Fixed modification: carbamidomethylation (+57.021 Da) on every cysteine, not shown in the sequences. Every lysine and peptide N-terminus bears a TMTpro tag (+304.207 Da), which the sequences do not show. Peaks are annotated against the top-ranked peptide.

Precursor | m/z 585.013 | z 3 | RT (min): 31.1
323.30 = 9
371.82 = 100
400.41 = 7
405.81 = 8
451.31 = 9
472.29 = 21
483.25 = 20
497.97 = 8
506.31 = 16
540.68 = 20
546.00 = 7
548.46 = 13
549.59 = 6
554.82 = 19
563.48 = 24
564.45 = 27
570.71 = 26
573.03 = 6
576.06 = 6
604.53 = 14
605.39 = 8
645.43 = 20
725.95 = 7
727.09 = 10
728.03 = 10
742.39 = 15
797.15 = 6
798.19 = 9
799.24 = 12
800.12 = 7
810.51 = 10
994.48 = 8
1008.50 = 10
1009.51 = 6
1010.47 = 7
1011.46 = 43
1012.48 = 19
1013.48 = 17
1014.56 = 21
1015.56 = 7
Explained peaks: 451.31 y1, 548.46 y2, 645.43 y3, 323.30 y3++, 742.39 y4, 371.82 y4++, 799.24 y5, 400.41 y5++, 472.29 y7++, 810.51 b5, 405.81 b5++, 1011.46 b8, 506.31 b8++, 554.82 b9++, 546.00 b9-H2O++, 549.59 y2 M+1, 800.12 y5 M+1, 1012.48 b8 M+1
Ranked matches:
1) GPPPR[Deamidated]SGGPPPK (confidence 85%)
PTMs: citrullination on R5 | Calculated mass: 1752.0179 Da | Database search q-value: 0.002 | Protein's organism: Homo sapiens | Precursor neutral mass: 1752.017 Da

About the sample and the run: Material from Homo sapiens was analysed. Conditions of this sample: material: retina (macular punch inferior to fovea); mixed in multiplex: post-mortem interval 12 h and 18 h, 7 donors; fraction: high pH fraction 24% acetonitrile. Digested with trypsin. Spectra were acquired by CID fragmentation; the instrument was Orbitrap Eclipse. Fragment masses are of low resolution, good to about 0.5 m/z.